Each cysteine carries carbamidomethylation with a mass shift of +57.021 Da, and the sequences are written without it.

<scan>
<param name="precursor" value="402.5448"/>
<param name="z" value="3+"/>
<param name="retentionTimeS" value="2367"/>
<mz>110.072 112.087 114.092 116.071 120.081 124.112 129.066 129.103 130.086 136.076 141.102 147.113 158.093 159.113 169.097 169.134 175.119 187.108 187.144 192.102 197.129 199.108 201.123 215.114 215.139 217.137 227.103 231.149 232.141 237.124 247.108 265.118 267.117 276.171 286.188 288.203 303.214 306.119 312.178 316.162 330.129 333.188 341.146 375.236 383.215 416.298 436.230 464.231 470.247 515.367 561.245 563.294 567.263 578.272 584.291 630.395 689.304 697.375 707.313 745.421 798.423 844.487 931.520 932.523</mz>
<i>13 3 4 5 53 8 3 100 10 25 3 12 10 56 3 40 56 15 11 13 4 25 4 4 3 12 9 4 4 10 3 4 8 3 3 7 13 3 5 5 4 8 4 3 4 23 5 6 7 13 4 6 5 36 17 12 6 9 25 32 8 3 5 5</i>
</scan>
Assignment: LMYTINSAHR (0.99)
Precursor error: +8.5 ppm
Share of listed intensity explained: 21%
Backbone bonds with an ion: 7 of 9
Measured neutral mass: 1204.613 Da
Identified fragments: immonium H at 110.07 | immonium R-NH3 at 112.09 | immonium Y at 136.08 | y1-NH3 at 158.09 | y1 at 175.12 | a2 at 217.14 | y2 at 312.18 | y3 at 383.22 | y4 at 470.25 | y5-NH3 at 567.26 | y5 at 584.29 | y6 at 697.38 | y7 at 798.42
Probable second peptide in the scan: FKSVDDVIKR/3 at m/z 402.90, with b2 at 276.17 | y2 at 303.21 | y3 at 416.30 | y4 at 515.37 | y5 at 630.40 | y6 at 745.42 | y7 at 844.49 | y8 at 931.52

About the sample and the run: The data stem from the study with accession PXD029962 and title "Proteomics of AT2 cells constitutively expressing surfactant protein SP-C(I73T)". The sample was sourced from Mus musculus. Proteomic comparison of isolated lung alveolar type 2 cells from postnatal day 21 mice. Mice carry the surfactant protein C I73T knock-in mutation, with or without AT2-specific Emc3 deletion, and are compared with controls. The aim is to see how Emc3 loss changes the proteome altered by the mutation. Sample details: strain: C57BL/6J; material: isolated lung alveolar type 2 cells; genotype: wild type (WT/CreERT). The enzyme used for digestion was trypsin. Mass spectrometer: Q Exactive HF. Fragmentation method: HCD.